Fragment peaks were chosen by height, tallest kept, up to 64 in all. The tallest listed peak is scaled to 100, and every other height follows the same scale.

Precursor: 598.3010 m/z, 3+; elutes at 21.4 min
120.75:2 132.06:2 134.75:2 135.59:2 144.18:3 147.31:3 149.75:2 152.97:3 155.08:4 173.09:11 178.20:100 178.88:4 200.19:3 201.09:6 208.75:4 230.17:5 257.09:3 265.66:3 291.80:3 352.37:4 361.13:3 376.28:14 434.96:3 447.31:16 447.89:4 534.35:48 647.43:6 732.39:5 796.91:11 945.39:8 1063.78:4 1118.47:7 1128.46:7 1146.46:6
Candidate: AEEENRSENSLSAK[TMT6plex] (almost certain, 99%)
Elemental formula: C69[13C]4H122N21[15N]O30
Monoisotopic mass: 1791.8802 Da
Mass error: +0.6 ppm
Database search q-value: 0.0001
From protein: GRB10-interacting GYF protein 2 (Gigyf2, Q6Y7W8)
Organism: Mus musculus
Measured neutral mass: 1791.881 Da
What each peak is:
120.75 2 ?
132.06 2 ?
134.75 2 ?
135.59 2 ?
144.18 3 ?
147.31 3 ?
149.75 2 ?
152.97 3 ?
155.08 4 ?
173.09 11 a2
178.20 100 ?
178.88 4 ?
200.19 3 ?
201.09 6 b2
208.75 4 ?
230.17 5 intact tag
257.09 3 ?
265.66 3 ?
291.80 3 ?
352.37 4 ?
361.13 3 ?
376.28 14 y1
434.96 3 ?
447.31 16 y2
447.89 4 ?
534.35 48 y3
647.43 6 y4
732.39 5 y11++
796.91 11 y12++
945.39 8 b8
1063.78 4 ?
1118.47 7 a10
1128.46 7 b10-H2O
1146.46 6 b10

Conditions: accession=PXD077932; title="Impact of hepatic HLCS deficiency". The sample comes from Mus musculus. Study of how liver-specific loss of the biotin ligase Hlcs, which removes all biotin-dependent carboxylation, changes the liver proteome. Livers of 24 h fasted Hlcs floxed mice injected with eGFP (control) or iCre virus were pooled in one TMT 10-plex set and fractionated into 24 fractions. Recorded for this sample: run type: fraction series; material: liver; genotype: Hlcs floxed; time: 24 h fasted; tmt mix: eGFP-injected control and iCre-injected Hlcs liver knockout; fraction: 16. Protease used: trypsin. The instrument in this experiment was Orbitrap Fusion Lumos; ions were fragmented by HCD.